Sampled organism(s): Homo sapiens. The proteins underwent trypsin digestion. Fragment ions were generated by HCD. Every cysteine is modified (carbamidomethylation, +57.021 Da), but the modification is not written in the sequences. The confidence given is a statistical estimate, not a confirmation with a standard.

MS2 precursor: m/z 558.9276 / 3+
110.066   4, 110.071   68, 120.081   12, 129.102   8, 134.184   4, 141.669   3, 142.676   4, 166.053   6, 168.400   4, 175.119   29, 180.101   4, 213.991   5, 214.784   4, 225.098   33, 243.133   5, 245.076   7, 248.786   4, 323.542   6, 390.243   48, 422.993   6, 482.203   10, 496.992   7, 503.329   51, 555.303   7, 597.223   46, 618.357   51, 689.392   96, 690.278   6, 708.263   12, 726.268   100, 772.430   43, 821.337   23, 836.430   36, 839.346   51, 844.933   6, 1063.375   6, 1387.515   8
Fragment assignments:
175.12 y1 +R
390.24 y3 +SK
503.33 y4 +I
618.36 y5 +D
689.39 y6 +A
836.43 y7 +M[+15.9949]
225.10 b2 +HS
482.20 b4 +EQ
597.22 b5 +D
726.27 b6 +E
839.35 b7 +L
772.43 y7-CH4SO
708.26 b6-H2O
821.34 b7-H2O
243.13 internal EL
245.08 internal DE
110.07 immonium H
Assignment: HSEQDELM[+15.9949]ADISKR - 0.99
Modifications: oxidation on M8
Elemental formula: C67H111N21O27S
Explained intensity: 86%
Protein: Melanoma inhibitory activity protein 2 (MIA2, Q96PC5)
Precursor neutral mass: 1673.761 Da